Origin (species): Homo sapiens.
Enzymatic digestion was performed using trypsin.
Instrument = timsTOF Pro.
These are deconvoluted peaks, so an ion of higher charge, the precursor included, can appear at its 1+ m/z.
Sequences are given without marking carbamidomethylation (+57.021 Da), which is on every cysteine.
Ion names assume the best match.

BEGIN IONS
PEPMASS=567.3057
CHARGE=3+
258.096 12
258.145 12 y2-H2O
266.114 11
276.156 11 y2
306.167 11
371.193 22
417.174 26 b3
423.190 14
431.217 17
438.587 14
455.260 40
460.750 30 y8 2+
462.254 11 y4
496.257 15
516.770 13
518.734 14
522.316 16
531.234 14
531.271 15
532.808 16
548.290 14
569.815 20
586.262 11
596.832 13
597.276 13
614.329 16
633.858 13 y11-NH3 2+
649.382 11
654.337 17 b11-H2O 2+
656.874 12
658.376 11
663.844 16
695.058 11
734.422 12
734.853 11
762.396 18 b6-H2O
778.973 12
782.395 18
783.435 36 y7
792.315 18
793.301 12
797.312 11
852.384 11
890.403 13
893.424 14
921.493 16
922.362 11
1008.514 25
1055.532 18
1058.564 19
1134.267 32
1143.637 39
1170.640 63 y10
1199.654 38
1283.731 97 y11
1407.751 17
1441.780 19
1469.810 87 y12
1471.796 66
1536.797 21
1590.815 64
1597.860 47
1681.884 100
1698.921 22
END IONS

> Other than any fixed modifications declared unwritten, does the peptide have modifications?
No reportable modification.

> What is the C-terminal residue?
K = lysine.

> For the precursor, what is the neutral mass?
Applying (m/z − 1.00728) × 3 yields 1698.895 Da.

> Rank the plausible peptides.
1. ETWILHHHIASVEK - good, 90%